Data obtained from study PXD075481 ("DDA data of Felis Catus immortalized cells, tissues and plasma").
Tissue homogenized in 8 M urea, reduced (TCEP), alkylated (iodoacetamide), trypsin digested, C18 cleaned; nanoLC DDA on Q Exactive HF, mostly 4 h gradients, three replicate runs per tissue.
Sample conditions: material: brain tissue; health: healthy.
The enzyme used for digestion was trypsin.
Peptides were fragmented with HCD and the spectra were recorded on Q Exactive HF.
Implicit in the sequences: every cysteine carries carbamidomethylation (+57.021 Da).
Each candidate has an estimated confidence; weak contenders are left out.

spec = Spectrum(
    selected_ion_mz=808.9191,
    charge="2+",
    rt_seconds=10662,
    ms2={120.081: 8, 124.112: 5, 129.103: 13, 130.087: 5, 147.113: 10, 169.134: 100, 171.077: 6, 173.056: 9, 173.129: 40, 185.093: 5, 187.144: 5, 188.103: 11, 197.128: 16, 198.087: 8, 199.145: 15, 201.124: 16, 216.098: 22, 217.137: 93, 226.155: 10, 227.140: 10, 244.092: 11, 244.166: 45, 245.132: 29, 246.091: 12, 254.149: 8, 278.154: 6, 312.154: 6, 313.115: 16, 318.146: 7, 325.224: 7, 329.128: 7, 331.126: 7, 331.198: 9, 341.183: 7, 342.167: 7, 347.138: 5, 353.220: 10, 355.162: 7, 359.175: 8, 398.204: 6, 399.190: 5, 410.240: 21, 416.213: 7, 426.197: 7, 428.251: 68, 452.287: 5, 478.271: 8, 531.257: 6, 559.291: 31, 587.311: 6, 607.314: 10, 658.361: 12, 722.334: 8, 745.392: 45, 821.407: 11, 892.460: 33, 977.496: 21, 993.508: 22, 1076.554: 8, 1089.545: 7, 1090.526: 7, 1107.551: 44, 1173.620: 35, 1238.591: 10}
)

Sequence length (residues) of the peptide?
Peptide length = 16 residues.

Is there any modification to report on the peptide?
No, there is none to report.

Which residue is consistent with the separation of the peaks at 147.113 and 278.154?
gap=131.041; residue=methionine (M); residue mass=131.040

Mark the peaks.
| m/z | ion |
|---|---|
| 147.113 | y1 +K |
| 278.154 | y2 +M |
| 478.271 | y4 +SL |
| 607.314 | y5 +E |
| 722.334 | y6 +D |
| 821.407 | y7 +V |
| 977.496 | y9 +GV |
| 1076.554 | y10 +V |
| 1173.620 | y11 +P |
| 587.311 | y11++ |
| 201.124 | b2 +SL |
| 129.103 | y1-H2O |
| 130.087 | y1-NH3 |
| 355.162 | b4-H2O |
| 426.197 | b5-H2O |
| 173.129 | a2 |

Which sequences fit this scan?
SLDGAPVGVVDESLMK [confident, 99%]

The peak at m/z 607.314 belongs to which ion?
The annotation at m/z 607.314 is y5, which stands for the last 5 residues (ESLMK), charge 1+.